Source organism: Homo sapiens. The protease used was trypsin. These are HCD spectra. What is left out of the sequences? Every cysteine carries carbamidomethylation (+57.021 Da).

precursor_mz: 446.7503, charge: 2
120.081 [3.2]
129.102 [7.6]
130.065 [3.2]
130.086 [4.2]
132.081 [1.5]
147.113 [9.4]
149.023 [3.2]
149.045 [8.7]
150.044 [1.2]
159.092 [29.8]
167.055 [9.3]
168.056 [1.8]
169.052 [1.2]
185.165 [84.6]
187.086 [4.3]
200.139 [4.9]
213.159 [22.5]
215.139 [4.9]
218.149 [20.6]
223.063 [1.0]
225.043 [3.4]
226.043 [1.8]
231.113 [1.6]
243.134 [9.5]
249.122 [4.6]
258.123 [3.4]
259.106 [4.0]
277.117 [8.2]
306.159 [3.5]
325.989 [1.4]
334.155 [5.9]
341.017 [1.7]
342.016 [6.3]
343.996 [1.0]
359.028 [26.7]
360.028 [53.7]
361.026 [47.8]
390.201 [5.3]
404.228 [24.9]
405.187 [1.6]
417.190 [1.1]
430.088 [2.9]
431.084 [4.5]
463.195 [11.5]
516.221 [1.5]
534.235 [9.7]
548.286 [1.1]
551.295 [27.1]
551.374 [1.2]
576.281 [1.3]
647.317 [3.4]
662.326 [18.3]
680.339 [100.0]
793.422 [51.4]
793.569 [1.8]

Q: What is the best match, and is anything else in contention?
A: VLEFWAK
P(correct): 99%
Also possible: none in contention

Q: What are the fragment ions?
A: 120.08 imm(F), 129.10 y1-H2O, 130.09 y1-NH3, 147.11 y1, 159.09 imm(W), 185.17 a2, 200.14 y2-H2O, 213.16 b2, 215.14 int. LE-CO, 218.15 y2, 243.13 int. LE, 249.12 int. EF-CO, 258.12 int. WA, 259.11 int. EF-H2O, 277.12 int. EF, 306.16 int. FW-CO, 334.16 int. FW, 390.20 int. LEF, 404.23 y3, 463.20 int. EFW, 534.24 int. EFWA, 551.30 y4, 576.28 int. LEFW, 662.33 y5-H2O, 680.34 y5, 793.42 y6

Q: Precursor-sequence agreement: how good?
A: m/z (calc) = 446.7500; error = +0.7 ppm.

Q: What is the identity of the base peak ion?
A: The m/z 680.339 peak is y5, meaning the last 5 residues (EFWAK), charge 1+.